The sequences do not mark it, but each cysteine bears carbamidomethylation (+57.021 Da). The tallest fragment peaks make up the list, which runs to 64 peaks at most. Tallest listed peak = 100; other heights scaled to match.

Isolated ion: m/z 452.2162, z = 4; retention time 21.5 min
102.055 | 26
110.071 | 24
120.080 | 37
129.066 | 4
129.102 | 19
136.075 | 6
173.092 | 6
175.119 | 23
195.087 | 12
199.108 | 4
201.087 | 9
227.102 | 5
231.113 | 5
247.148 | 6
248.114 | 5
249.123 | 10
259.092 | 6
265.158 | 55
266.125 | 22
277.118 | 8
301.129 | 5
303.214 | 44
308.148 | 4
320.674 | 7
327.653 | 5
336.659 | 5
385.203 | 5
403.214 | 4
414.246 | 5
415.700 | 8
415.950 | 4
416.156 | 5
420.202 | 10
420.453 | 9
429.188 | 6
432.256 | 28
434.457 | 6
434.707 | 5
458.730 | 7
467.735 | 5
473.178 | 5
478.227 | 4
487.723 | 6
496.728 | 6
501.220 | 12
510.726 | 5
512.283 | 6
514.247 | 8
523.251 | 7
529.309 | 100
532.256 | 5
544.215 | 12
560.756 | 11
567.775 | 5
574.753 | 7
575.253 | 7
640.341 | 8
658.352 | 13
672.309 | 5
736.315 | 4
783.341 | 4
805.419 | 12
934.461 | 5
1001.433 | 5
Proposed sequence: AGHYDKAEEFEPEKR
P(correct): 0.99
Not ruled out: none
Chemical formula: C79H116N22O27
Error: -1.3 ppm
Explained intensity: 88%
Fragment annotation:
m/z 529.309: y4
m/z 265.158: y4^2
m/z 303.214: y2
m/z 120.080: F immonium
m/z 432.256: y3
m/z 102.055: E immonium
m/z 110.071: H immonium
m/z 175.119: y1
m/z 266.125: b3
m/z 658.352: y5
m/z 544.215: b5
m/z 501.220: b9^2
m/z 195.087: internal GH
m/z 805.419: y6
m/z 249.123: internal EF-CO
m/z 420.202: y13^4
m/z 420.453: y13^4 13C
m/z 201.087: internal AE
m/z 277.118: internal EF
m/z 640.341: y5-H2O
m/z 514.247: y12^3
m/z 523.251: y8-H2O^2
m/z 458.730: y7-H2O^2
m/z 320.674: y5-H2O^2
m/z 575.253: b10^2 13C
m/z 574.753: b10^2
m/z 434.457: y14^4
m/z 429.188: b4
m/z 136.075: Y immonium
m/z 259.092: internal EE
m/z 173.092: internal AE-CO
m/z 512.283: y4-NH3
m/z 434.707: y14^4 13C
m/z 416.156: internal HYD
m/z 1001.433: b9
m/z 248.114: b3-H2O
m/z 336.659: b6^2
m/z 327.653: b6-H2O^2
m/z 414.246: y3-H2O
m/z 227.102: internal EP
m/z 532.256: y8^2
m/z 567.775: y9^2
m/z 467.735: y7^2
m/z 473.178: internal GHYD
m/z 672.309: b6
m/z 934.461: y7
m/z 301.129: internal HY
m/z 129.066: b2
m/z 403.214: y6^2
m/z 478.227: internal YDKA
m/z 199.108: internal EP-CO

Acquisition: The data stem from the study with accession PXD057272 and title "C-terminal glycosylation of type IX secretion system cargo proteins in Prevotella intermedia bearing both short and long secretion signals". Species: Prevotella intermedia ATCC 25611 = DSM 20706. Sample details: strain: ATCC 25611; medium: brain-heart infusion and tryptic soy broth with hemin, vitamin K and cysteine; time: 24 h growth. enzyme=trypsin. For these measurements the instrument was Orbitrap Fusion Lumos.